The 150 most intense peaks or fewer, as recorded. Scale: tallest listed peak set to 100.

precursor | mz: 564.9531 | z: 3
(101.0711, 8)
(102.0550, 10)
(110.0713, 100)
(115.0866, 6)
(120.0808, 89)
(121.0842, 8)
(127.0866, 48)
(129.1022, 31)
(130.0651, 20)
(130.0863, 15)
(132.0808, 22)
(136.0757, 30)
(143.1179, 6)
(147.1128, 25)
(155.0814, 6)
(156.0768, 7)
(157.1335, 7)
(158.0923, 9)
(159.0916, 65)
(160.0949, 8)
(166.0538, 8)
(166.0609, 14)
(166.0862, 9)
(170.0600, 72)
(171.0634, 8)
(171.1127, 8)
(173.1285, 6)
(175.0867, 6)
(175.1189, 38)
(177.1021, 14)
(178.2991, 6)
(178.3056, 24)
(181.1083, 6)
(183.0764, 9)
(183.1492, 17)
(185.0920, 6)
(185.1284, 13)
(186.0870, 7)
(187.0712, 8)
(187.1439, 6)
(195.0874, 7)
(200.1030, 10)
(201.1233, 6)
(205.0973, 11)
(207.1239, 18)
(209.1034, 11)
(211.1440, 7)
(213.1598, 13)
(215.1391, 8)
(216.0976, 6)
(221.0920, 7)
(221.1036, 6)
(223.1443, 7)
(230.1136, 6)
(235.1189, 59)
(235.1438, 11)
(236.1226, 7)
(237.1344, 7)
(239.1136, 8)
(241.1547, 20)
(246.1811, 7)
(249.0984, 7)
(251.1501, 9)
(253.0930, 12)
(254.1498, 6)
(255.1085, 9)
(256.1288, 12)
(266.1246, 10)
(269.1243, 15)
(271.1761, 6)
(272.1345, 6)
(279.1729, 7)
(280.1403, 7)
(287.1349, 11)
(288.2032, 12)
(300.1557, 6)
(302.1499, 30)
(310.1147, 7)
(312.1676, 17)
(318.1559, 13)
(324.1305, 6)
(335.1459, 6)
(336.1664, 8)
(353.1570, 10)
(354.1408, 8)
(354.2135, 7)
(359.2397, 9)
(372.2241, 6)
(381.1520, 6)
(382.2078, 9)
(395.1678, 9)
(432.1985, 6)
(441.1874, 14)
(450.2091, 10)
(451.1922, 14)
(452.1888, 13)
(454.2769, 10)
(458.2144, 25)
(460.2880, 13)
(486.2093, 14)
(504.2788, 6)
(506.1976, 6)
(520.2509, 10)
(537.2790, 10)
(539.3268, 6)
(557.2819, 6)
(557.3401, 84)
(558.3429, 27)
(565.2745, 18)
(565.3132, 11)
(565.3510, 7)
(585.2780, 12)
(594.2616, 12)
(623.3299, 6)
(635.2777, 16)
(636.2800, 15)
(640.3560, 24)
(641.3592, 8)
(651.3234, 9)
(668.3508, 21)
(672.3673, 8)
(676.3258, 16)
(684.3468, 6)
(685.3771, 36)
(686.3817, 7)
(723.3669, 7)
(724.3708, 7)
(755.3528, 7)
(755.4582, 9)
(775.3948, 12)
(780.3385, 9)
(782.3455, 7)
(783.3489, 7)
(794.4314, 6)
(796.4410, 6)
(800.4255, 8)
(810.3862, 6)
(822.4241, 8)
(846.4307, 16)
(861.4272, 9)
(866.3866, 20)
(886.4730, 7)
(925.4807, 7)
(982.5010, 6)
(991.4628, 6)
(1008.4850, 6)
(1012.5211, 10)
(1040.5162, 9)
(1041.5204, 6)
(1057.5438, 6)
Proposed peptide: AQAAHDWLQDPTALR (0.99)
Formula: C74H113N23O23; Calculated mass: 1691.8380 Da; Matched intensity: 23%; Bond coverage: 10 of 14; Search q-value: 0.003; Organism: Scylla paramamosain; Neutral mass: 1691.837 Da; Stretches of unproven order: A1-Q2, A3-D6
Marked peaks: imm Q 101.0711 | imm H 110.0713 | y1-NH3 158.0923 | imm W 159.0916 | imm W isotope 160.0949 | y1 175.1189 | b2-NH3 183.0764 | b2 200.1030 | y2-NH3 271.1761 | y5 2+ 279.1729 | internal AAH 280.1403 | y2 288.2032 | internal AHD 324.1305 | y3 359.2397 | internal AAHD 395.1678 | y4 460.2880 | y5-H2O 539.3268 | y5 557.3401 | y5 isotope 558.3429 | b6 594.2616 | y6 672.3673 | b7 780.3385 | y7 800.4255

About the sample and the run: Sample source (organism): Scylla paramamosain. Proteins were cut into peptides with trypsin. MS2 spectra: HCD, acquired on Orbitrap Fusion Lumos.